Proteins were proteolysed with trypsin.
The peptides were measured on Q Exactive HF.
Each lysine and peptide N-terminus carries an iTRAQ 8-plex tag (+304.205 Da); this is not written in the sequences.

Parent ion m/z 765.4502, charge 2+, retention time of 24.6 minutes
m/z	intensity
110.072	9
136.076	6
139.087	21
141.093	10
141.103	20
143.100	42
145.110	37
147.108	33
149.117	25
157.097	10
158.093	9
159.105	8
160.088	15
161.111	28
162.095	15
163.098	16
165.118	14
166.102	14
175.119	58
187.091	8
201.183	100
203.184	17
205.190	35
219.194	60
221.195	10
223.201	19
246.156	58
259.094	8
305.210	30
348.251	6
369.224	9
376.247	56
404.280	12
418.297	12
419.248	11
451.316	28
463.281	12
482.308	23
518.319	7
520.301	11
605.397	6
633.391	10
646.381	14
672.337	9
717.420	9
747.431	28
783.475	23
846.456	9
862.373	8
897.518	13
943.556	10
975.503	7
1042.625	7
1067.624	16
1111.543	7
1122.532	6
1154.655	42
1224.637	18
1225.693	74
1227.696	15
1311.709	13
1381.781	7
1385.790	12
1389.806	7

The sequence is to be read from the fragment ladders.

The precursor is at m/z 765.4502, its charge is 2+, and its neutral mass is 1528.886 Da.

y series, C-terminal end first, starting from the mass of water plus a proton (19.018):
y1 175.119: +156.101 = R
y2 246.156: +71.037 = A
y? 783.475: +537.319 = a gap of unknown composition
y? 897.518: +114.043 = N
y? 1067.624: +170.106 = a gap that could be A + V, or G + L/I
y? 1154.655: +87.031 = S
Last y ion to MH+: 375.24 = A with the terminal +304.21

We read the b series from the N-terminus, starting from a proton (1.007):
b1 376.247: +375.240 = A with the terminal +304.21
b2 463.281: +87.034 = S
b3 520.301: +57.020 = G
b4 633.391: +113.090 = L/I
b5 747.431: +114.040 = N
b7 943.556: +196.125 = a gap that could be P + V
b8 1042.625: +99.069 = V

The complement of y 246.156 lies 242.12 from b 1042.625: a gap that could be E + L/I, or N + Q

Partial sequence: ASGLN[196.125 Da]V[242.12 Da]AR. Mass does not tell L from I, so L stands for either.

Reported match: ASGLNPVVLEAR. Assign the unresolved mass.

- PV: calculated 196.121, observed 196.125
- LE: calculated 242.127, observed 242.12
Its calculated mass is 1528.888 Da, and the precursor gives 1528.886.

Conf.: 99%
Peak labels: 175.119: y1+, 246.156: y2+, 783.475: y7+, 897.518: y8+, 1067.624: y10+, 1154.655: y11+, 376.247: b1+, 463.281: b2+, 520.301: b3+, 633.391: b4+, 747.431: b5+, 943.556: b7+, 1042.625: b8+, 158.093: y1-NH3+, 348.251: a1+, 605.397: a4+